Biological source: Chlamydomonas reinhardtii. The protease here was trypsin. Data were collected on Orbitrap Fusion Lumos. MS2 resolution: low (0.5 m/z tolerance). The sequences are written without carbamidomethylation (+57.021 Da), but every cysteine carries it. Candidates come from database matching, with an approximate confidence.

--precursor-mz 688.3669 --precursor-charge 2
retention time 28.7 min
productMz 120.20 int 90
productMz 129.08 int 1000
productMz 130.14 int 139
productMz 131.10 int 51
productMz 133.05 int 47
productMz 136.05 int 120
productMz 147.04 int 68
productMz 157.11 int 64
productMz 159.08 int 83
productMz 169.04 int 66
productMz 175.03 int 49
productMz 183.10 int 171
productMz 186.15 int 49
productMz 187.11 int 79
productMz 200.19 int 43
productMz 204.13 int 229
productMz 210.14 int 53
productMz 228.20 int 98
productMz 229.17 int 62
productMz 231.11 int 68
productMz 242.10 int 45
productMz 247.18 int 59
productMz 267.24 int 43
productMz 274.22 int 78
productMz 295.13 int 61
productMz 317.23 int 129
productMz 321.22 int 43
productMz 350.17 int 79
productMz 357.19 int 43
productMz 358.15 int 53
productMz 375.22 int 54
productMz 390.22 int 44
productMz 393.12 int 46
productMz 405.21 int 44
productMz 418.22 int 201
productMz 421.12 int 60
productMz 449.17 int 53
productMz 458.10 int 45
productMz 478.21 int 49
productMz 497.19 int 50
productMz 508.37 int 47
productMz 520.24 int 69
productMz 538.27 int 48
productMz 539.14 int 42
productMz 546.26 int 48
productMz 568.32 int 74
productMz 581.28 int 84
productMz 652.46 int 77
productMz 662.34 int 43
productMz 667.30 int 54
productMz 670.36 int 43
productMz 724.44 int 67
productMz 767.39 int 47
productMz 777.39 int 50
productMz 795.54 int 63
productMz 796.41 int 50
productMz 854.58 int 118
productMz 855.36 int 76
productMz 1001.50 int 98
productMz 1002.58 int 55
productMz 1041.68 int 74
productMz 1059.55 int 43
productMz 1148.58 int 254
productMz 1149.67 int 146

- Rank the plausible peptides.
  KVFFSDAYTLGK 99%

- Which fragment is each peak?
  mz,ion
129.08,y1-H2O
1148.58,y10
204.13,y2
418.22,y4
1149.67,y10 isotope
317.23,y3
136.05,imm(Y)
854.58,y8
228.20,b2
1001.50,y9
120.20,imm(F)
581.28,y5
187.11,y2-NH3
652.46,y6
147.04,y1
724.44,b6
795.54,b7
1002.58,y9 isotope
375.22,b3
358.15,b3-NH3
210.14,b2-H2O
777.39,b7-H2O
186.15,y2-H2O
1059.55,b9
200.19,a2
357.19,b3-H2O

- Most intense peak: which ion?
  Assignment for m/z 129.08: y1-H2O, i.e. the last residue (K), charge 1+ after loss of water.

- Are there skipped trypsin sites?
  Missed sites: 1, after K1.

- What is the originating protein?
  Uncharacterized protein (CHLRE_09g404900v5, A0A2K3DCK1), residues 217 to 228.